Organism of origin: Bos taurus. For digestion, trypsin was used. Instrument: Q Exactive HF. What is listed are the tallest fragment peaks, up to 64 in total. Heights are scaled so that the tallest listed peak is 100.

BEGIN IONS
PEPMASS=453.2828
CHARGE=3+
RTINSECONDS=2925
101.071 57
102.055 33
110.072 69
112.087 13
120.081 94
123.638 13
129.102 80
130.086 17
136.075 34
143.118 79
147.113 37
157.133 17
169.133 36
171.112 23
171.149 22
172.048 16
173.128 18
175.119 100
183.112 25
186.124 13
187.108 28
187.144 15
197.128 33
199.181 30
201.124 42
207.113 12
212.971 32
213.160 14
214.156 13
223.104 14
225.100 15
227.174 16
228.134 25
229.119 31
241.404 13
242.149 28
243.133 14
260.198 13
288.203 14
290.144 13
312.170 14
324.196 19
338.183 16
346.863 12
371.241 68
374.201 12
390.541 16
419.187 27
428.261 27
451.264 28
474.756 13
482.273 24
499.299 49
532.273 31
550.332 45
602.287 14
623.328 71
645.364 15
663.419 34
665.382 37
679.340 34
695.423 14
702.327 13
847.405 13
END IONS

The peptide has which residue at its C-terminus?
Arginine (R)

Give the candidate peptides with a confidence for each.
ISHLVLPVQPVR
Match confidence: 99%

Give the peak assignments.
101.071	immonium Q
110.072	immonium H
112.087	immonium R-NH3
173.128	a2+
175.119	y1+
183.112	b2-H2O+
186.124	y3++
201.124	b2+
338.183	b3+
371.241	y3+
451.264	b4+
482.273	y4-NH3+
499.299	y4+
550.332	b5+
663.419	b6+
695.423	y6+